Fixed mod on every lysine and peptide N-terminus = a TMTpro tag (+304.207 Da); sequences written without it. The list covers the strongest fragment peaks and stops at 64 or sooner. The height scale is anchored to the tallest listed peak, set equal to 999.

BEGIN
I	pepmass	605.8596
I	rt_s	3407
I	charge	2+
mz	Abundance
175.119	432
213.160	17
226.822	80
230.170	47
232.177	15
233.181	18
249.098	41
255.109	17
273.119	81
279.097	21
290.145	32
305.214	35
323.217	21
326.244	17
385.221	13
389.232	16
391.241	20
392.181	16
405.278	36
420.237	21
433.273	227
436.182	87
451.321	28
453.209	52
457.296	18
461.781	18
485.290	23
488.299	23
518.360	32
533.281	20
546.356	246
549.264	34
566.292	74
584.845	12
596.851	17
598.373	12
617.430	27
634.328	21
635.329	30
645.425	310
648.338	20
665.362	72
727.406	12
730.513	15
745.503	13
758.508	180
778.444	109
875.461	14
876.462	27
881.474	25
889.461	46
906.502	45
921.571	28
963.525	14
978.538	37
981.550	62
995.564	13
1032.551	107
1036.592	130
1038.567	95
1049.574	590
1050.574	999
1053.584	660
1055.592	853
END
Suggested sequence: QIVLYDR 99%
Mods: only the fixed ones
Monoisotopic mass: 1209.7042 Da
Mass error: +0.4 ppm
Intensity explained: 36%
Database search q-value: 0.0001
Source protein: KAP NTPase domain-containing protein (Bd0194, Q6MR98)
Taxon: Bdellovibrio bacteriovorus
Interpreted peaks: y1 +R at 175.119, y2 +D at 290.145, y3 +Y at 453.209, y4 +L at 566.292, y5 +V at 665.362, y6 +I at 778.444, b1 +Q at 433.273, b2 +I at 546.356, b3 +V at 645.425, b4 +L at 758.508, b5 +Y at 921.571, b6 +D at 1036.592, y2-NH3 at 273.119, y3-NH3 at 436.182, y4-NH3 at 549.264, y5-NH3 at 648.338, a1 at 405.278, a2 at 518.360, a3 at 617.430, a4 at 730.513, p-H2O++ at 596.851, int. IVL at 326.244, int. LYD at 392.181, intact tag at 305.214

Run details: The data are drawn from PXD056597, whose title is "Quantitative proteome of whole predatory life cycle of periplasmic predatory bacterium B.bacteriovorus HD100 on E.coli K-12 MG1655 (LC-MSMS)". The material is from Bdellovibrio bacteriovorus HD100. Recorded for this sample: strain: HD100 and K-12 MG1655; material: cell pellet; genotype: wild type; medium: Ca/HEPES buffer. Peptides were generated by digestion with trypsin. Spectra from Orbitrap Fusion Lumos.